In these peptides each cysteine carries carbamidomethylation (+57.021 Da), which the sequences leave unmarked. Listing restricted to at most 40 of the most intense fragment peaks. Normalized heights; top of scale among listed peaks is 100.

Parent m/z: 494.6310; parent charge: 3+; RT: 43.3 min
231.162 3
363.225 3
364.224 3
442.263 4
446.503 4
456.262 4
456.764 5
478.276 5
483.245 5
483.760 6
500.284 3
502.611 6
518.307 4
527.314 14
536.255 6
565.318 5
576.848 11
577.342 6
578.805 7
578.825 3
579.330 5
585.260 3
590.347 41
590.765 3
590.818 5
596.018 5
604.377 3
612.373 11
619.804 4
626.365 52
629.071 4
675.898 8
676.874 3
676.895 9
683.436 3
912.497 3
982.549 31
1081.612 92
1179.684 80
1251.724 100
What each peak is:
363.225  b6^2+
456.262  b8^2+ +GE
982.549  b9 +A
1081.612  b10 +V
1251.724  b12 +VA
626.365  b12^2+
675.898  b13^2+ +V
Likeliest peptide: RARLIDGEAVVAVL
Estimated confidence: high
Mods: none
Molecular formula: C65H116N20O19
Calculated monoisotopic mass: 1480.8726 Da
Explained intensity: 51%
Cleavages seen: 6 of 13
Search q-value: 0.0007
Termini: one end was not made by the enzyme
Order not fixed by the main ion series: R1-D6, G7-E8, V11-A12

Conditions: This sample is of Arabidopsis thaliana origin. The study maps in vitro phosphorylation sites of the Arabidopsis phosphatase BSU1 (Kelch domain, phosphatase domain and full-length protein) expressed in baculovirus-infected insect cells. The proteins were analysed alone (control) or after incubation with the GSK3 kinase BIN2 expressed in E. coli, with ATP and MgCl2. Enzymatic digestion was performed using chymotrypsin.